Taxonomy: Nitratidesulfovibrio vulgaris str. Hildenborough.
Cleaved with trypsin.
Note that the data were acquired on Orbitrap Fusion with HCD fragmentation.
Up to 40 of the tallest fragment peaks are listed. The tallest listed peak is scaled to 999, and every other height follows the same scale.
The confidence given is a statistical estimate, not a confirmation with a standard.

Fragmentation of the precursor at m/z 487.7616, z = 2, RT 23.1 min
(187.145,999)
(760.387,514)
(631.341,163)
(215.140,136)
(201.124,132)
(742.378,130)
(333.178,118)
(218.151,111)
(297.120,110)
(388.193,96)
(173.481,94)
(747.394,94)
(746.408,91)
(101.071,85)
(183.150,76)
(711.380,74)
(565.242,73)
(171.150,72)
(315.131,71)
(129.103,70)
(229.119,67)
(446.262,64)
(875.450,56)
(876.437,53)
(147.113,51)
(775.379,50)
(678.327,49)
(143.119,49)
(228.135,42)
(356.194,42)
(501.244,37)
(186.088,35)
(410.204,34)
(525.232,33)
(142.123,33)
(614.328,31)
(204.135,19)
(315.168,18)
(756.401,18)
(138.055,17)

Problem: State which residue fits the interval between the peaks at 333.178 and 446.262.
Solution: Observed difference: 113.084. Matching residue: leucine or isoleucine (L/I). Residue mass: 113.084.

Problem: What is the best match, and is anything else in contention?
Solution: TIEGQLDAK
Certainty: firm

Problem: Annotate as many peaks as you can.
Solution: 101.071 is Imm-Q, 129.103 is y1-18, 147.113 is y1, 186.088 is int. GQ, 187.145 is a2, 201.124 is y2-17, 215.140 is b2, 218.151 is y2, 229.119 is int. LD, 297.120 is int. EGQ-18, 315.131 is int. EGQ, 315.168 is y3-18, 333.178 is y3, 446.262 is y4, 631.341 is y6, 742.378 is y7-18, 760.387 is y7

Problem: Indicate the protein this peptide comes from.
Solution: 6,7-dimethyl-8-ribityllumazine synthase (ribH, P61940), residues 6 to 14.

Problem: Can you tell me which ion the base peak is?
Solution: m/z 187.145 = a2; the first 2 residues (TI), charge 1+, minus CO.

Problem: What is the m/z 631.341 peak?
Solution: The ion y6 gives the peak at m/z 631.341; it corresponds to the last 6 residues (GQLDAK), charge 1+.